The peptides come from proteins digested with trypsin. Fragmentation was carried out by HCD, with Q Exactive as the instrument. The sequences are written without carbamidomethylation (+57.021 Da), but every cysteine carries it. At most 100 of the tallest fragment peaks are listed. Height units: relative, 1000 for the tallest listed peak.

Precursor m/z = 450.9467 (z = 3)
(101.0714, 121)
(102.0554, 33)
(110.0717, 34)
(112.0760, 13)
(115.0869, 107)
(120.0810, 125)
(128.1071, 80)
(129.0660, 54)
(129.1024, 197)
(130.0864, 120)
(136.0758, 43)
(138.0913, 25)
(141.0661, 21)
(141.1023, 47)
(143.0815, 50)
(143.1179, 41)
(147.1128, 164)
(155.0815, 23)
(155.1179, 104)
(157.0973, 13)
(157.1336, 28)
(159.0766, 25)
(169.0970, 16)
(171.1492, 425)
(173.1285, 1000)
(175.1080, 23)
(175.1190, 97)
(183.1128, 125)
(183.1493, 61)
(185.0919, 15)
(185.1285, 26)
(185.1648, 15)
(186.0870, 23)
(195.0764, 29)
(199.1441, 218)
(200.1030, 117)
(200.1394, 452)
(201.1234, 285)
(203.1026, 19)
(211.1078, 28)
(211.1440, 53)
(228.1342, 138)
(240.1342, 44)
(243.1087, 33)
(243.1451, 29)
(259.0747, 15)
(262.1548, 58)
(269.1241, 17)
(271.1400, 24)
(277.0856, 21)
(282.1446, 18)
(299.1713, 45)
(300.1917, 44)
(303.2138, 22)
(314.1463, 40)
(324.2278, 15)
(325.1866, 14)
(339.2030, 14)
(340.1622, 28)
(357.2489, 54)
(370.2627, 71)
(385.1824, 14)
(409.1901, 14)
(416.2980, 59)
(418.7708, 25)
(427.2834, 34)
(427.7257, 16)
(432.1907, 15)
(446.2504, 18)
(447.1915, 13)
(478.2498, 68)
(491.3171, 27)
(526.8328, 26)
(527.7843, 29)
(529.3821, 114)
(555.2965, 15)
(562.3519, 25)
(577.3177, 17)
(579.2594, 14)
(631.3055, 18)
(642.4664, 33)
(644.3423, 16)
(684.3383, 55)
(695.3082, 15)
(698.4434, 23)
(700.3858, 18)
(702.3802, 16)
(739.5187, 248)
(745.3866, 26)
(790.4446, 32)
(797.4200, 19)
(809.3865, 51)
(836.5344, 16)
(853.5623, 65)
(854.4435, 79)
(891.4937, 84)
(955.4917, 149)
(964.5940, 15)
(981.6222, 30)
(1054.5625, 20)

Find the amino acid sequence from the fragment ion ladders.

For the precursor at m/z 450.9467 in charge state 3+, the neutral mass is 1349.818 Da.

In the y series, reading runs from the C-terminus and begins at water plus a proton (19.018):
y1 175.1190: +156.1012 = R
y2 303.2138: +128.0948 = K
y3 416.2980: +113.0842 = L/I
y4 529.3821: +113.0841 = L/I
y5 642.4664: +113.0843 = L/I
y6 739.5187: +97.0523 = P
y7 853.5623: +114.0436 = N
y? 981.6222: +128.0599 = maybe Q, or A + G; order not shown
From the end of the y ladder to the whole peptide (MH+): 369.20 = a gap, not read here

Here is the b series, read from the N-terminus and starting from a proton (1.007):
b2 228.1342: +227.1269 = maybe A + R, or L/I + N, or Q + V; order not shown
b3 299.1713: +71.0371 = A

Between the cleavages of b 299.1713 and y 981.6222, by the precursor mass: 71.04 = A

Partial sequence: [227.1269]AA[128.0599]NPLLLKR. I and L are not distinguished.

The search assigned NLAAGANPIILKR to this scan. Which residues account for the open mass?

NL accounts for the 227.1269 gap (calc. 227.127).
GA accounts for the 128.0599 gap (calc. 128.059).
The whole peptide comes to 1349.814 Da, against 1349.818 measured.

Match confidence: almost certain
Interpreted peaks: 175.1190: y1, 200.1030: int AAG, 200.1394: a2, 211.1078: b2-NH3, 228.1342: b2, 243.1087: int GAN, 271.1400: int AAGA, 282.1446: b3-NH3, 299.1713: b3, 303.2138: y2, 314.1463: int AGAN, 324.2278: int PII, 325.1866: int NPI, 340.1622: int GANP, 370.2627: y6^2, 416.2980: y3, 418.7708: y7-NH3^2, 427.2834: y7^2, 491.3171: y9^2, 526.8328: y10^2, 529.3821: y4, 562.3519: y11^2, 642.4664: y5, 739.5187: y6, 836.5344: y7-NH3, 853.5623: y7, 964.5940: y9-NH3, 981.6222: y9